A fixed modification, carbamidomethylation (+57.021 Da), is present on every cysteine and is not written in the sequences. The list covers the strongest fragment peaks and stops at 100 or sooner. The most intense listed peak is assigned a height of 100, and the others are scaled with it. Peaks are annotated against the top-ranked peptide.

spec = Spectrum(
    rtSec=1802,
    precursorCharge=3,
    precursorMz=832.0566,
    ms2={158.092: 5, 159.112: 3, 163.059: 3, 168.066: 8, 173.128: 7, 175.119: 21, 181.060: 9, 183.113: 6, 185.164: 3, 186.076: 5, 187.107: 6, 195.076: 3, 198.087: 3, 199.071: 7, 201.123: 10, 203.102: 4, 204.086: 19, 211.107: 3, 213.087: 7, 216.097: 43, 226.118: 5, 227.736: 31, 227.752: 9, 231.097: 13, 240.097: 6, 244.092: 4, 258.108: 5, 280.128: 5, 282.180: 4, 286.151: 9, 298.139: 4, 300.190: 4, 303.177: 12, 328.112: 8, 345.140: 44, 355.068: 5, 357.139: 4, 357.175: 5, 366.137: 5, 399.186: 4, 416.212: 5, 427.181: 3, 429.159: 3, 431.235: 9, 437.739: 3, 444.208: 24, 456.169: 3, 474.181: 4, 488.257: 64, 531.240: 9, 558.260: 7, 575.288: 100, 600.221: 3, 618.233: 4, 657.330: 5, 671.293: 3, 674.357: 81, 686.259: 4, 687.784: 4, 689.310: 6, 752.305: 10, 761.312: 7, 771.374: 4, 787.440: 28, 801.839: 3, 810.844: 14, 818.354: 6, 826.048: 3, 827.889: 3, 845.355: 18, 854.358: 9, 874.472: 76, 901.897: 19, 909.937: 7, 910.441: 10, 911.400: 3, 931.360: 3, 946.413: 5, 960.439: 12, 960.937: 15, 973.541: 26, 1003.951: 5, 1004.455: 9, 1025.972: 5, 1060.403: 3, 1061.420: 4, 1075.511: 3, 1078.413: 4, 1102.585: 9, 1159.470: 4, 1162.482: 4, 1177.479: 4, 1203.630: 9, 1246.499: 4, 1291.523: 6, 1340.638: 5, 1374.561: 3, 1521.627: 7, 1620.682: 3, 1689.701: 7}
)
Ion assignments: 175.119 is y1, 303.177 is y2, 431.235 is y3, 488.257 is y4, 575.288 is y5, 674.357 is y6, 787.440 is y7, 874.472 is y8, 437.739 is y8(2+), 973.541 is y9, 1102.585 is y10, 1203.630 is y11, 1025.972 is y19(2+), 1075.511 is y20(2+), 216.097 is b2, 345.140 is b3, 444.208 is b4, 531.240 is b5, 689.310 is b7, 818.354 is b8, 946.413 is b9, 1162.482 is b11, 1291.523 is b12, 1521.627 is b14, 1620.682 is b15, 158.092 is y1-NH3, 286.151 is y2-NH3, 558.260 is y5-NH3, 657.330 is y6-NH3, 198.087 is b2-H2O, 199.071 is b2-NH3, 328.112 is b3-NH3, 427.181 is b4-NH3, 671.293 is b7-H2O, 1374.561 is b13-H2O, 1689.701 is b16-H2O, 416.212 is a4, 826.048 is parent-H2O(3+), 159.112 is internal VS-CO, 173.128 is internal SL-CO, 183.113 is internal SL-H2O, 187.107 is internal VS, 201.123 is internal SL, 203.102 is internal TE-CO, 213.087 is internal TE-H2O, 231.097 is internal TE, 240.097 is internal QE-H2O, 244.092 is internal QD, 258.108 is internal QE, 282.180 is internal VSL-H2O, 300.190 is internal VSL, 357.175 is internal QEV, 474.181 is internal TEQD
Leading candidate: SQEVSGTEQDTETEVSLVSGQQR
Match probability: 99%
Mods: none; Theoretical neutral mass: 2493.1467 Da; Explained intensity: 70%; Cleavages seen: 19 of 22; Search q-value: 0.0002; Stretches of unproven order: S1-Q2, G6-T7, D10-T11

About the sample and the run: Protease used: trypsin. Acquired with HCD fragmentation.